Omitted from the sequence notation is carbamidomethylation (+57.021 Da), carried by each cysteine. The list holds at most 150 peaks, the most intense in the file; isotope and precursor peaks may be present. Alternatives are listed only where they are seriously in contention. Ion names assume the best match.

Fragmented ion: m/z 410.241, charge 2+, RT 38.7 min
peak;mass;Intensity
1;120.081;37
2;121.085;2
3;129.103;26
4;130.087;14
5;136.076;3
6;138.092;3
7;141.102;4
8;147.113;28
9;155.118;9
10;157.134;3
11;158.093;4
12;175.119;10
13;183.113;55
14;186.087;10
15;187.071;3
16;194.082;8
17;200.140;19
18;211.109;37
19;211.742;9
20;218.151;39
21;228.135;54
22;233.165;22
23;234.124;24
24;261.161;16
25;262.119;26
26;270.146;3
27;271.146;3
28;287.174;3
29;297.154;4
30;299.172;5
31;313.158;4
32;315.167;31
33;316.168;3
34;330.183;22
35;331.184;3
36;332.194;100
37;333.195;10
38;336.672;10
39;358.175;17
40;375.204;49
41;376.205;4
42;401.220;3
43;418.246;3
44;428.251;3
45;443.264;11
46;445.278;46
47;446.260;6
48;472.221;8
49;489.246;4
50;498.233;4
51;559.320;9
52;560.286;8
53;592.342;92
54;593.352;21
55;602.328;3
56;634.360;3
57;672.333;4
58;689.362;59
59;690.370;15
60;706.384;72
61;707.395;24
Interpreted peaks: y1 +K = 147.113 | y2 +A = 218.151 | y3 +N = 332.194 | y4 +I = 445.278 | y5 +F = 592.342 | y6 +N = 706.384 | b2 +LN = 228.135 | b3 +F = 375.204 | b5 +IN = 602.328 | y1-H2O = 129.103 | y1-NH3 = 130.087 | y3-NH3 = 315.167 | y4-NH3 = 428.251 | y6-NH3 = 689.362 | b2-NH3 = 211.109 | b3-NH3 = 358.175 | a2 = 200.140 | int(NA-CO) = 158.093 | int(NA) = 186.087 | int(FI-CO) = 233.165 | int(NF-CO) = 234.124 | int(FI) = 261.161 | int(NF) = 262.119 | int(INA) = 299.172 | int(NFIN) = 489.246 | F immonium = 120.081 | F immonium isotope = 121.085 | y3-NH3 isotope = 316.168 | y3 isotope = 333.195 | b3 isotope = 376.205 | y6-NH3 isotope = 690.370
ID: LNFINAK (very high)
PTMs: none
Formula: C38H62N10O10
Bonds covered: 6 of 6
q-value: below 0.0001
Source protein: Cysteine--tRNA ligase (cysS, Q57E65)
Residues: 462-468
Organism: Brucella abortus
Measured neutral mass: 818.467 Da

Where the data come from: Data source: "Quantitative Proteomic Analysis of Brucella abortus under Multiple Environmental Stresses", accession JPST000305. The sample was taken from Brucella abortus. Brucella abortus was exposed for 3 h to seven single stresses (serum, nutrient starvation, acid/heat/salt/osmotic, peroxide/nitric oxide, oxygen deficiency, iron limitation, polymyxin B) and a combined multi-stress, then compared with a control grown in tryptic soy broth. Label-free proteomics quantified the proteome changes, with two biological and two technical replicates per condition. Proteins were subjected to digestion with trypsin. Mass spectrometer: Q Exactive.